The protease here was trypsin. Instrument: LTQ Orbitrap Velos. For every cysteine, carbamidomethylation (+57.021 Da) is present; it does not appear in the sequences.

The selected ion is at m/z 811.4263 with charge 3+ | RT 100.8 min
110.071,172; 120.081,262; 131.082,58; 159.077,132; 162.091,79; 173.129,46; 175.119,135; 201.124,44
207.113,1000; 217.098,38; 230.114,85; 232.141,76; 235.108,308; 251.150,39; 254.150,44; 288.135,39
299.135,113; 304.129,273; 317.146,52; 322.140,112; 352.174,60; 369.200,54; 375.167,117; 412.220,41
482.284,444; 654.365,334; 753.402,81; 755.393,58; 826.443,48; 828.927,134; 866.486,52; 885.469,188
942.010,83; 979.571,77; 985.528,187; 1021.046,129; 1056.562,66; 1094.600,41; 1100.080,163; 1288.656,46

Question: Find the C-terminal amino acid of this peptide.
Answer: Arginine (R).

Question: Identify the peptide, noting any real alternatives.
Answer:
#1 SFSAASIIFSNGRDLLVGDLHGR (prob. 0.99)

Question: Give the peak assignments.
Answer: 110.07 = Imm-H, 120.08 = Imm-F, 131.08 = int SA-CO, 159.08 = int SA, 173.13 = int SI-CO, 175.12 = y1, 201.12 = int SI, 207.11 = a2, 217.10 = b2-H2O, 230.11 = int SAA, 232.14 = y2, 235.11 = b2, 251.15 = int LH, 304.13 = b3-H2O, 317.15 = int SAAS, 322.14 = b3, 352.17 = y3-NH3, 369.20 = y3, 375.17 = b4-H2O, 482.28 = y4, 654.37 = y12 2+, 753.40 = y7, 866.49 = y8, 979.57 = y9, 1094.60 = y10

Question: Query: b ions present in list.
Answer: b2 and b3.